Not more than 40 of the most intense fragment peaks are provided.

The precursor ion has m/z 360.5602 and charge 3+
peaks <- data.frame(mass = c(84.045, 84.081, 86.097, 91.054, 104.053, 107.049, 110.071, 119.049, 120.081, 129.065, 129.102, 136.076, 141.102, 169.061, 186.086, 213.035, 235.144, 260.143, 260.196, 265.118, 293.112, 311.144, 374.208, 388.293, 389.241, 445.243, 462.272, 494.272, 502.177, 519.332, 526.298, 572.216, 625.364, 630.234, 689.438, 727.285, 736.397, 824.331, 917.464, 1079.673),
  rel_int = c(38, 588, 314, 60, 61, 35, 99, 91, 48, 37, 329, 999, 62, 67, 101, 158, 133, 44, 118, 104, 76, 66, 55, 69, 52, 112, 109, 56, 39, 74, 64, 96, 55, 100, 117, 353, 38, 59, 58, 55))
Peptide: KYVAVMKKL
Confidence: 99%
Modified residues: none | Precursor error: +1.4 ppm | Backbone bonds with an ion: 5 of 8 | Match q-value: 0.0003 | Organism: Homo sapiens | Stretches of unproven order: K1-V3, K8-L9
Interpreted peaks: imm(Y) (136.076); imm(K-NH3) (84.081); imm(L/I) (86.097); y2 (260.196); y6 (689.438); b4-NH3 (445.243); b4 (462.272); y4 (519.332); y3 (388.293); imm(M) (104.053); b3-NH3 (374.208)

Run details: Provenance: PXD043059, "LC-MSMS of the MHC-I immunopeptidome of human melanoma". The sample was obtained from Homo sapiens. Sample details: extract: MHC class I immunoprecipitated peptides. Sample preparation did not include digestion with a protease. Data acquired on orbitrap.